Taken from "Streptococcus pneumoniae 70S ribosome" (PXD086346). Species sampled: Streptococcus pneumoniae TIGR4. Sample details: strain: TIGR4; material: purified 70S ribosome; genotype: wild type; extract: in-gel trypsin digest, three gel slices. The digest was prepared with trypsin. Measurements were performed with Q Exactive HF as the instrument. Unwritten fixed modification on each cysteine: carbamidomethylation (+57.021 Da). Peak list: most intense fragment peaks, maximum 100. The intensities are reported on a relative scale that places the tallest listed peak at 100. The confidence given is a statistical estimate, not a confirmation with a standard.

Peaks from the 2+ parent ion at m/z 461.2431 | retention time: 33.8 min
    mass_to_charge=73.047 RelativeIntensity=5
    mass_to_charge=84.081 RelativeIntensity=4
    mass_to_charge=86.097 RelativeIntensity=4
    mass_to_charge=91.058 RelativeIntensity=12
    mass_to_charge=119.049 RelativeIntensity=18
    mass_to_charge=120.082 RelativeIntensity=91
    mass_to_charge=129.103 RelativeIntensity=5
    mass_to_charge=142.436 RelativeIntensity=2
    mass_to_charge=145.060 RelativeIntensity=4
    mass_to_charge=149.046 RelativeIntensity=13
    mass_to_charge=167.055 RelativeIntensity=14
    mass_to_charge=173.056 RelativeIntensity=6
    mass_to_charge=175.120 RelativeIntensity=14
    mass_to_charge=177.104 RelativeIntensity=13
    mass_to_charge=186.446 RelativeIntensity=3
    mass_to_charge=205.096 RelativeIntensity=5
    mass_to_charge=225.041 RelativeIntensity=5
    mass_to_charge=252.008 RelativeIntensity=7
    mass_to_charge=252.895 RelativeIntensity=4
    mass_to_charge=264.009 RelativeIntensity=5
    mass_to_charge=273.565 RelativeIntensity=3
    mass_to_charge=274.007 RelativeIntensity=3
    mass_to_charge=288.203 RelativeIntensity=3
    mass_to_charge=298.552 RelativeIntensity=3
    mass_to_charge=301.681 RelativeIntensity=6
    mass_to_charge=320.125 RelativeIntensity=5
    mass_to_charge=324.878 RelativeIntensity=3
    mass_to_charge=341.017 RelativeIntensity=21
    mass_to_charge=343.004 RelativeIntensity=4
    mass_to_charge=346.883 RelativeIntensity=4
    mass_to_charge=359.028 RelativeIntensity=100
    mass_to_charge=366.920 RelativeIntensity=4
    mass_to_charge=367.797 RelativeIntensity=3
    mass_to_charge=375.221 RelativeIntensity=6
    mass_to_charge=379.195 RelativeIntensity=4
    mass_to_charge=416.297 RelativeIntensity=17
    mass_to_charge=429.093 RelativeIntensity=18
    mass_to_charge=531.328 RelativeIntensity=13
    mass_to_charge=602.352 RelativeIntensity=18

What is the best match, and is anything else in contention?
DGFADKLR (confidence 99%)

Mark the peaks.
175.120 y1 +R; 288.203 y2 +L; 416.297 y3 +K; 531.328 y4 +D; 602.352 y5 +A; 301.681 y5 2+; 375.221 y6 2+ +F; 173.056 b2 +DG; 320.125 b3 +F; 145.060 a2; 84.081 imm(K-NH3); 86.097 imm(L/I); 120.082 imm(F)

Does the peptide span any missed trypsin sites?
Cleavage was missed after K6, for a total of 1.

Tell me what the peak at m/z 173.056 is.
That's b2 at m/z 173.056, in other words the first 2 residues (DG), charge 1+.

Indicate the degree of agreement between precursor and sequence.
Calc. m/z 461.2431, error +0.1 ppm.